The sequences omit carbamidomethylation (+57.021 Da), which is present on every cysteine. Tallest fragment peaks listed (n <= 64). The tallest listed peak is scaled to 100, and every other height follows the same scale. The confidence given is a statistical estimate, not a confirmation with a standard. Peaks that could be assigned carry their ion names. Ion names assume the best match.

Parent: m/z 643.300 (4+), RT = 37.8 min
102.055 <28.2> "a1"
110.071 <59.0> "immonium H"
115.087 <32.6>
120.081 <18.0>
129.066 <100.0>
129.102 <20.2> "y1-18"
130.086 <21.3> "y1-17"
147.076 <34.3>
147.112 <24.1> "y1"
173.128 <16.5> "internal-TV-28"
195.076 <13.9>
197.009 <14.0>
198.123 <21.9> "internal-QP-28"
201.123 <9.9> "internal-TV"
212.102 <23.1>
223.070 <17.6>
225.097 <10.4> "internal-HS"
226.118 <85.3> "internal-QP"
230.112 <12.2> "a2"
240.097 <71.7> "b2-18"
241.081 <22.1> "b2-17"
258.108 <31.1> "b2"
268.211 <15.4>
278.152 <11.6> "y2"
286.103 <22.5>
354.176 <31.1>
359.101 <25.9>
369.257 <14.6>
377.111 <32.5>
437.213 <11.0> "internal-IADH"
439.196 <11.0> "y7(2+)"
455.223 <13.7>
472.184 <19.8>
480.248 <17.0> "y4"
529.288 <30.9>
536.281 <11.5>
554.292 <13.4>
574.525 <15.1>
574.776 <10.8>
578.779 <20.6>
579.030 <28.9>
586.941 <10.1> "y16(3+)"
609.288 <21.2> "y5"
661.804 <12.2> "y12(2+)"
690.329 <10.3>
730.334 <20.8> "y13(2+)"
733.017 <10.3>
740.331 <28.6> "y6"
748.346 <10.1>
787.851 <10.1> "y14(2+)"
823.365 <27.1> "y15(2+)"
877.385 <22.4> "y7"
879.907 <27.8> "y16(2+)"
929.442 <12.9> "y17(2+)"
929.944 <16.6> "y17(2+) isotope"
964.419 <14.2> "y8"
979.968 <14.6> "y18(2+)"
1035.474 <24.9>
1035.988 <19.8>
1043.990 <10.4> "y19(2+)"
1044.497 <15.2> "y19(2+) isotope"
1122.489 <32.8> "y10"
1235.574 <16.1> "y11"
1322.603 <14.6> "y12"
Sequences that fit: {"EQPQ(deam)QTVIADHSLSASHMETTMK": 0.65, "EQPQQ(deam)TVIADHSLSASHMETTMK": 0.25, "EQPQQTVIADHSLSASHMETTMK at M+1": 0.10}
Taxon: Homo sapiens

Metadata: The origin of the sample is Homo sapiens. Recorded for this sample: strain: HEK293; material: cells; extract: total proteome; method: SILAC labelling; fraction: 05. Peptides were produced with trypsin as the protease. The experiment used HCD for fragmentation.